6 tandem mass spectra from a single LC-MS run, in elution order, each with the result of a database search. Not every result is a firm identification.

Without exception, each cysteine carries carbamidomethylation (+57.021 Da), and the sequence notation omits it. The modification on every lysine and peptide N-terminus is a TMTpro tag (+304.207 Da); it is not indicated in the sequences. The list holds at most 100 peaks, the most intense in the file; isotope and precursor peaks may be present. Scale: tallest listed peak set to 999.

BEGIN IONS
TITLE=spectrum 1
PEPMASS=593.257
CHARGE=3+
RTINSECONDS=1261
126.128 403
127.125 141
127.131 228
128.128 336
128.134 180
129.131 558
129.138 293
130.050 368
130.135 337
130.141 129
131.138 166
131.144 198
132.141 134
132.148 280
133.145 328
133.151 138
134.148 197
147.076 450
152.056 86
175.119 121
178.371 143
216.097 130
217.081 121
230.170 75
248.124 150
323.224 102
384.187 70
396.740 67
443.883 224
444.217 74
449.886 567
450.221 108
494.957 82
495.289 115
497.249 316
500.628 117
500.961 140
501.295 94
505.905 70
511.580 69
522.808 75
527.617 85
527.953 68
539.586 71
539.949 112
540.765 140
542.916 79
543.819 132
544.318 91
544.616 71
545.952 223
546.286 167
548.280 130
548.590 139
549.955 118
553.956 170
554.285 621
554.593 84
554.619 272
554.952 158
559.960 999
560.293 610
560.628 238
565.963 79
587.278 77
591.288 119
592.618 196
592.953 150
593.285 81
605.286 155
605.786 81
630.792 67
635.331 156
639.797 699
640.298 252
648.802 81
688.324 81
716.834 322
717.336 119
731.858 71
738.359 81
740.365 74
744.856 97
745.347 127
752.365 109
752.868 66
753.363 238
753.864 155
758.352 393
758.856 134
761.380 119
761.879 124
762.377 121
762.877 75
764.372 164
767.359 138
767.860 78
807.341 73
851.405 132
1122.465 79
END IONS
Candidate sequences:
  SSGGREDSES[Phospho]PGTQ (confidence 0.99)
Matched peaks:
ion	m/z
y_1	147.08
y_2	248.12
b_7^2+	497.25
b_8^2+	540.77
b_9^2+	605.29
y_4-H2O	384.19
b_10-H3PO4^2+	639.80
b_11-H3PO4^2+	688.32
b_12-H3PO4^2+	716.83
b_13-H3PO4^2+	767.36
b_13-H2O^2+	807.34
reporter	126.13
reporter	127.13
reporter	127.13
reporter	128.13
reporter	128.13
reporter	129.13
reporter	129.14
reporter	130.14
reporter	130.14
reporter	131.14
reporter	131.14
reporter	132.14
reporter	132.15
reporter	133.15
reporter	133.15
reporter	134.15
b_9^2+ M+1	605.79
b_10-H3PO4^2+ M+1	640.30
b_12-H3PO4^2+ M+1	717.34
b_13-H3PO4^2+ M+1	767.86

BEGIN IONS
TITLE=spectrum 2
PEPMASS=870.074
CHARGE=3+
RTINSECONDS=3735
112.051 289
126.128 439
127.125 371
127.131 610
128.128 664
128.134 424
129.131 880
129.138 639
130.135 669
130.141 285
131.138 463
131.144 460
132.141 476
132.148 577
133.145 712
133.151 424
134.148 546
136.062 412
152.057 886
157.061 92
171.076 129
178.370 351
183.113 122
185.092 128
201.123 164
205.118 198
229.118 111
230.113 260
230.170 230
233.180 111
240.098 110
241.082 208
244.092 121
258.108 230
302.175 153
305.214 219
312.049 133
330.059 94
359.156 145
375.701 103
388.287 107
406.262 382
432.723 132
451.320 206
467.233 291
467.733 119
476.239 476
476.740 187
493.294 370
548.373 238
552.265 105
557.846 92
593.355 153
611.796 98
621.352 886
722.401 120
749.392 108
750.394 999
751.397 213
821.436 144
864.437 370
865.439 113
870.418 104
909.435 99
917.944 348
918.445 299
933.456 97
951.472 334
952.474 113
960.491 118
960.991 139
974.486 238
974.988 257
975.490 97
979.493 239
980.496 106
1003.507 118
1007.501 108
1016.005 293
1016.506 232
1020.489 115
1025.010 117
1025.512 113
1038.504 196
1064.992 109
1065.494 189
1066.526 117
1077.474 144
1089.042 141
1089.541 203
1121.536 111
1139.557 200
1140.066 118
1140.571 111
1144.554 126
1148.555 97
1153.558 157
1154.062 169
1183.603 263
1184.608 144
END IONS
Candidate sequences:
  TSQENSSTTSPARNS[Phospho]LTQEVS (confidence 0.95)
Matched peaks:
ion	m/z
y_2	205.12
b_1	406.26
b_2	493.29
b_3	621.35
b_4	750.39
b_5	864.44
b_6	951.47
b_7	1038.50
b_8	1139.56
y_11-H3PO4	1183.60
b_6-H2O	933.46
b_7-H2O	1020.49
b_8-H2O	1121.54
b_15-H3PO4^2+	917.94
b_16-H3PO4^2+	974.49
b_17-H3PO4^2+	1025.01
b_17-H2O^2+	1064.99
b_17-NH3^2+	1065.49
b_18-H3PO4^2+	1089.04
b_19-H3PO4^2+	1153.56
a_3	593.36
a_4	722.40
internal TQE	359.16
intact tag	305.21
reporter	126.13
reporter	127.13
reporter	127.13
reporter	128.13
reporter	128.13
reporter	129.13
reporter	129.14
reporter	130.14
reporter	130.14
reporter	131.14
reporter	131.14
reporter	132.14
reporter	132.15
reporter	133.15
reporter	133.15
reporter	134.15
b_4 M+1	751.40
b_5 M+1	865.44
b_15-H3PO4^2+ M+1	918.45
b_6 M+1	952.47
b_16-H3PO4^2+ M+1	974.99
b_16-H3PO4^2+ M+2	975.49
b_17-H3PO4^2+ M+1	1025.51
b_18-H3PO4^2+ M+1	1089.54
b_19-H3PO4^2+ M+1	1154.06
y_11-H3PO4 M+1	1184.61

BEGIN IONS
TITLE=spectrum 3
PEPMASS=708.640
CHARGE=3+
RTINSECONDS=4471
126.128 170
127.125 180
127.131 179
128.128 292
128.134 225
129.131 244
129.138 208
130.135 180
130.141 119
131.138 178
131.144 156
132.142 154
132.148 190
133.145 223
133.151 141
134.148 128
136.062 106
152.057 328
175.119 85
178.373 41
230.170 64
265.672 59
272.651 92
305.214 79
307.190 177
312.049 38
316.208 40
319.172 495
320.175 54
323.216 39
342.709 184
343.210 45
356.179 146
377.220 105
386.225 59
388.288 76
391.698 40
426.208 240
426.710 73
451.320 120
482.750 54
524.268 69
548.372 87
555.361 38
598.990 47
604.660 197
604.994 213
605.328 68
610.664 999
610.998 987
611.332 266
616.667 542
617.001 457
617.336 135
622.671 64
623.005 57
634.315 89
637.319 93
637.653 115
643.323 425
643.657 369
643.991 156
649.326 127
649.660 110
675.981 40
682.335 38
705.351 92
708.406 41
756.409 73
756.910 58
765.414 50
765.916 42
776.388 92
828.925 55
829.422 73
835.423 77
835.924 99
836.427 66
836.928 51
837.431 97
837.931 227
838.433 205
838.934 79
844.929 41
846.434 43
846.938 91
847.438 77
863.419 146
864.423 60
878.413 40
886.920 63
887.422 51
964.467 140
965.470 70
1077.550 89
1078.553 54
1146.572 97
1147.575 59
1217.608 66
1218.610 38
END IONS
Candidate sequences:
  S[Phospho]RT[Phospho]AS[Phospho]LTSAASIDGSR (confidence 0.99)
Matched peaks:
ion	m/z
y_1	175.12
y_3	319.17
y_6	634.32
y_7	705.35
y_8	776.39
y_9	863.42
y_10	964.47
y_11	1077.55
y_12-H3PO4	1146.57
y_13-H3PO4	1217.61
b_2-H3PO4^2+	265.67
b_3-H3PO4^2+	356.18
b_4-H3PO4^2+	391.70
parent-H3PO4^3+	675.98
intact tag	305.21
reporter	126.13
reporter	127.13
reporter	127.13
reporter	128.13
reporter	128.13
reporter	129.13
reporter	129.14
reporter	130.14
reporter	130.14
reporter	131.14
reporter	131.14
reporter	132.14
reporter	132.15
reporter	133.15
reporter	133.15
reporter	134.15
y_3 M+1	320.18
y_9 M+1	864.42
y_10 M+1	965.47
y_11 M+1	1078.55
y_12-H3PO4 M+1	1147.58
y_13-H3PO4 M+1	1218.61

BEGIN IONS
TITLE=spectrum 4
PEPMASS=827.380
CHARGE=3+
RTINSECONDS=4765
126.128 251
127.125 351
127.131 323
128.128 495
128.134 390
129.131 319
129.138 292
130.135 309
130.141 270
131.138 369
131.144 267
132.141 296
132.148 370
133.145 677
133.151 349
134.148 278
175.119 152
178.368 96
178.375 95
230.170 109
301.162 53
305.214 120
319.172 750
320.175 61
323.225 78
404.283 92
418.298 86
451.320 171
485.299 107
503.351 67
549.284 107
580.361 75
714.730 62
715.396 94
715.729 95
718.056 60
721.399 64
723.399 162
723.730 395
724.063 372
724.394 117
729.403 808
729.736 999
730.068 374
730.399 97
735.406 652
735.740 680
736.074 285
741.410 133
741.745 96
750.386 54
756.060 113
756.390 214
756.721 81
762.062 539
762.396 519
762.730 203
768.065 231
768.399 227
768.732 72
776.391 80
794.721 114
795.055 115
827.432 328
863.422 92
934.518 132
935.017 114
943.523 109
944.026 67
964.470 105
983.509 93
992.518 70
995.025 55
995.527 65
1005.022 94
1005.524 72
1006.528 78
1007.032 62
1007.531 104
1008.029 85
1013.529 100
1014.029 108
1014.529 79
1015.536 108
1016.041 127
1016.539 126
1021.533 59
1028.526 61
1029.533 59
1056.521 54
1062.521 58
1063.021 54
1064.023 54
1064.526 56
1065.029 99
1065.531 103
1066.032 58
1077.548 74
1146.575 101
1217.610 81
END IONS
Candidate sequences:
  LSRS[Phospho]RT[Phospho]AS[Phospho]LTSAASIDGSR (confidence 0.65)
  LS[Phospho]RS[Phospho]RTAS[Phospho]LTSAASIDGSR (confidence 0.25)
Same sequence; the site is what is uncertain.
Matched peaks under the best match:
ion	m/z
y_1	175.12
y_3	319.17
y_8	776.39
y_9	863.42
y_10	964.47
y_11	1077.55
b_1	418.30
y_3-H2O	301.16
y_12-H3PO4	1146.58
y_13-H3PO4	1217.61
parent-H3PO4^3+	794.72
intact tag	305.21
reporter	126.13
reporter	127.13
reporter	127.13
reporter	128.13
reporter	128.13
reporter	129.13
reporter	129.14
reporter	130.14
reporter	130.14
reporter	131.14
reporter	131.14
reporter	132.14
reporter	132.15
reporter	133.15
reporter	133.15
reporter	134.15
y_3 M+1	320.18
parent-H3PO4^3+ M+1	795.06

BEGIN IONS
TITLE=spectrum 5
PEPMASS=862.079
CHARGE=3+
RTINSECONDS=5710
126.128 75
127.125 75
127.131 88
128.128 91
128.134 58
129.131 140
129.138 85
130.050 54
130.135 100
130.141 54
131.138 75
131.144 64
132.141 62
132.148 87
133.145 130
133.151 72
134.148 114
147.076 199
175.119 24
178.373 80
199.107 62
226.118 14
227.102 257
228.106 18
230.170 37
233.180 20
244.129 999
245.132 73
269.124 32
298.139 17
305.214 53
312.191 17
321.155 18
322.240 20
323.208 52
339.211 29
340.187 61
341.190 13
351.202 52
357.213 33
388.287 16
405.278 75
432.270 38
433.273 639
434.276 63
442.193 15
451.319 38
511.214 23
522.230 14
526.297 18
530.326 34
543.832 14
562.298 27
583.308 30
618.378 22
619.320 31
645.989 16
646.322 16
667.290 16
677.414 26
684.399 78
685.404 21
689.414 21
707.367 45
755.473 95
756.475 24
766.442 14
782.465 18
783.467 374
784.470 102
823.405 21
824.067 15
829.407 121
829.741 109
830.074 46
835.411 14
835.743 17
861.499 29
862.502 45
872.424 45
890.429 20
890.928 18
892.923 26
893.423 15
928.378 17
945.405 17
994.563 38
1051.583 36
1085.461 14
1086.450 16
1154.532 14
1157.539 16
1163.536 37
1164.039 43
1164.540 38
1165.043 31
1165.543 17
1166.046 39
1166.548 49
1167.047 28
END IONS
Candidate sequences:
  QPPGVPNGPSS[Phospho]PTNESAPELPQ (confidence 0.60)
  QPPGVPNGPSSPTNES[Phospho]APELPQ (confidence 0.15)
  QPPGVPNGPS[Phospho]SPTNESAPELPQ (confidence 0.10)
Same sequence; the site is what is uncertain.
Matched peaks under the best match:
ion	m/z
y_1	147.08
y_2	244.13
y_3	357.21
y_5	583.31
b_1	433.27
b_2	530.33
b_4	684.40
b_5	783.47
b_7	994.56
b_8	1051.58
y_2-H2O	226.12
y_2-NH3	227.10
y_3-NH3	340.19
b_5-NH3	766.44
a_1	405.28
a_5	755.47
internal PT	199.11
internal PNG	269.12
internal APE	298.14
internal PPGV	351.20
internal PTNE	442.19
internal PPGVPN	562.30
intact tag	305.21
reporter	126.13
reporter	127.13
reporter	127.13
reporter	128.13
reporter	128.13
reporter	129.13
reporter	129.14
reporter	130.14
reporter	130.14
reporter	131.14
reporter	131.14
reporter	132.14
reporter	132.15
reporter	133.15
reporter	133.15
reporter	134.15
y_2-NH3 M+1	228.11
y_2 M+1	245.13
y_3-NH3 M+1	341.19
b_1 M+1	434.28
b_4 M+1	685.40
a_5 M+1	756.48
b_5 M+1	784.47

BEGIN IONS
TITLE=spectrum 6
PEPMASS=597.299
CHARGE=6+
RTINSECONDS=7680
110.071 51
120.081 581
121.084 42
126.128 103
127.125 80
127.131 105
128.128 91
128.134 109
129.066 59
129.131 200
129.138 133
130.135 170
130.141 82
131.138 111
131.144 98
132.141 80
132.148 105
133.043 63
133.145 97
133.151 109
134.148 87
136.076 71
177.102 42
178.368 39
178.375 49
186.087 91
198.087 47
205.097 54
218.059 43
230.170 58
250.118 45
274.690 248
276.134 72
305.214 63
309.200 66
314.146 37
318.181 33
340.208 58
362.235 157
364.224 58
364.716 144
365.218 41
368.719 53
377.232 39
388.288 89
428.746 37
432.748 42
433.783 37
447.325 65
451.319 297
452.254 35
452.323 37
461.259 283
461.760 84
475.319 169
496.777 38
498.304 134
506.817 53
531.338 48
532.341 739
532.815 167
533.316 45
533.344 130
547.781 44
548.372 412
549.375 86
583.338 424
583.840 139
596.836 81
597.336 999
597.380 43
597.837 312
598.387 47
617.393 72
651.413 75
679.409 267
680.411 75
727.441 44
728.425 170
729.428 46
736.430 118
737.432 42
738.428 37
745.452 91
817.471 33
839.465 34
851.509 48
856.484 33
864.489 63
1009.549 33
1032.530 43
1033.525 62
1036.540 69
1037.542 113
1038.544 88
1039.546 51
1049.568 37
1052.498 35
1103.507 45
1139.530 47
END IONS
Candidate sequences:
  GIGFGQGAGCLSTDTGEHLGLQFQQS[Phospho]PK (confidence 0.90)
Matched peaks:
ion	m/z
y_1	451.32
y_2	548.37
y_2^2+	274.69
b_1	362.24
b_2	475.32
b_3	532.34
b_4	679.41
b_5	736.43
b_6	864.49
b_9	1049.57
y_3-H3PO4	617.39
y_3-H3PO4^2+	309.20
y_4-H3PO4	745.45
y_16-H3PO4^2+	1036.54
a_2	447.33
a_4	651.41
internal GA	129.07
internal GF-CO	177.10
internal GQ	186.09
internal GF	205.10
internal GC	218.06
internal QF	276.13
internal GQGA	314.15
internal IGF	318.18
imm. H	110.07
imm. F	120.08
imm. C(cam)	133.04
intact tag	305.21
reporter	126.13
reporter	127.13
reporter	127.13
reporter	128.13
reporter	128.13
reporter	129.13
reporter	129.14
reporter	130.14
reporter	130.14
reporter	131.14
reporter	131.14
reporter	132.14
reporter	132.15
reporter	133.15
reporter	133.15
reporter	134.15
imm. F M+1	121.08
y_1 M+1	452.32
b_3 M+1	533.34
y_2 M+1	549.38
b_4 M+1	680.41
b_5 M+1	737.43
b_5 M+2	738.43

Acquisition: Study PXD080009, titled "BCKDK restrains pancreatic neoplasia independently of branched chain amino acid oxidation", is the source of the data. Species of origin: Mus musculus. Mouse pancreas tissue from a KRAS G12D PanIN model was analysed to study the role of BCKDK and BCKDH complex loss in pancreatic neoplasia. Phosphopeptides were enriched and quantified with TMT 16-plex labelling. Experimental condition: material: pancreas tissue; extract: phosphopeptide enrichment (Fe-NTA). Proteolytic enzyme: trypsin. Peptides were fragmented with HCD and the spectra were recorded on Orbitrap Fusion Lumos.